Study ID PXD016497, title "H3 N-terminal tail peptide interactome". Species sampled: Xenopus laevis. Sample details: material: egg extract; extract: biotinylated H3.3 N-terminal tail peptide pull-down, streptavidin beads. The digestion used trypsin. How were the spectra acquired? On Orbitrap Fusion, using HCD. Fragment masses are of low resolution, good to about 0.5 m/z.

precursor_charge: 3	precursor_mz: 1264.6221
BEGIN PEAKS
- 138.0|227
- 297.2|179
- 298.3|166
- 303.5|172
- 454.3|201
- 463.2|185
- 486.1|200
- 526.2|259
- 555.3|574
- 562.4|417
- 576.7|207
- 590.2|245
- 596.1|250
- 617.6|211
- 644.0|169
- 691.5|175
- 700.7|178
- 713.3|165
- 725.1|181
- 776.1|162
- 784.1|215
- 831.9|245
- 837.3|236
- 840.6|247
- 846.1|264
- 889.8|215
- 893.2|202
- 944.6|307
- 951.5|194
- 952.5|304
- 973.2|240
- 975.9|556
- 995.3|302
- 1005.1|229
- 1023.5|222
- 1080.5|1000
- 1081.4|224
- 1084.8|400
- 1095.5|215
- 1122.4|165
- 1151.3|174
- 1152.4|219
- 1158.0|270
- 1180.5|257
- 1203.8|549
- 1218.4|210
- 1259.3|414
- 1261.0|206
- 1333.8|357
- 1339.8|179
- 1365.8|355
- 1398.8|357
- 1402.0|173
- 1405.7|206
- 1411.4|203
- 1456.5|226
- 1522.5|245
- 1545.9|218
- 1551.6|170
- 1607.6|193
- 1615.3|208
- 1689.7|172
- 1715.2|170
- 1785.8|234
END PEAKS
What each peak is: b11+ 1080.5 | b5+ 555.3 | y20++ 975.9 | y5+ 562.4 | y11+ 1180.5 | b8+ 837.3 | b18+ 1785.8 | b11+ isotope 1081.4 | y8+ 951.5 | y4+ 463.2
Shortlist:
1) IRVGEPGQAGDPGMVSAYGPGLEGGTTGSAAEFIVNTTK	0.90
Formula: C163H259N45O57S
Theoretical neutral mass: 3790.8472 Da
Precursor error: -0.7 ppm
Explained intensity: 24%
Backbone bonds with an ion: 9 of 38
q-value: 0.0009